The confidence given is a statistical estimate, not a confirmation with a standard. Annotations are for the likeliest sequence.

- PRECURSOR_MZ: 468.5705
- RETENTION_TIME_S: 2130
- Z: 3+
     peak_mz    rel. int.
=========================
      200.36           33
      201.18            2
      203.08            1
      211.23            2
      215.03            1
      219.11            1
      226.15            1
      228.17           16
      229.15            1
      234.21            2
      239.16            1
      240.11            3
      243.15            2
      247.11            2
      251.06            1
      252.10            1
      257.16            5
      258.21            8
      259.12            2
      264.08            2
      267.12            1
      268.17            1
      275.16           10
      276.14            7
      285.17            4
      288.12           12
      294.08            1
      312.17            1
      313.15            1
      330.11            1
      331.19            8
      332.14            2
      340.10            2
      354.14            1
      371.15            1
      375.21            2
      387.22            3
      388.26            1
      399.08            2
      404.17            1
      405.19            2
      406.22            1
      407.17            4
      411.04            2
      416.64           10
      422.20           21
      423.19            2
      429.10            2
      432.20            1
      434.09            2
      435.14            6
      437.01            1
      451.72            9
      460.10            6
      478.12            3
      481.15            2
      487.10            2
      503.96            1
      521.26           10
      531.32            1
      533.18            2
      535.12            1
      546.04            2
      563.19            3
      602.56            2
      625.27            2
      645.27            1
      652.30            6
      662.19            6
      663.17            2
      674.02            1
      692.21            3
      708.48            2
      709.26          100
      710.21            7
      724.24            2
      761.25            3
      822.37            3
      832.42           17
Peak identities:
y2	234.21
b3	258.21
y3	331.19
b5-18	434.09
y4-18	460.10
y4	478.12
b6-18	533.18
b7-18	662.19
b7-18 13C	663.17
b8-18	761.25
Best hit: EAGGHVEVFFPSK 0.90
PTMs: none
Molecular formula: C65H94N16O19
Theoretical neutral mass: 1402.6881 Da
Precursor error: +1.1 ppm
Cleavages seen: 4 of 12
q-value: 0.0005
Source protein: Major cardiolipin synthase ClsA (clsA, P71040)
Order taken from the database: E1-G3, G4-F9, S12-K13

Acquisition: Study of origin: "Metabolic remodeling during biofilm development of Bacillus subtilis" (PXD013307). Sample: Bacillus subtilis subsp. subtilis NCIB 3610 = ATCC 6051 = DSM 10. Conditions of this sample: strain: NCIB 3610; material: pellicle biofilm cells; time: 32 h. Proteins were subjected to digestion with trypsin. Peptide fragmentation: HCD. MS2 resolution: low (0.5 m/z tolerance).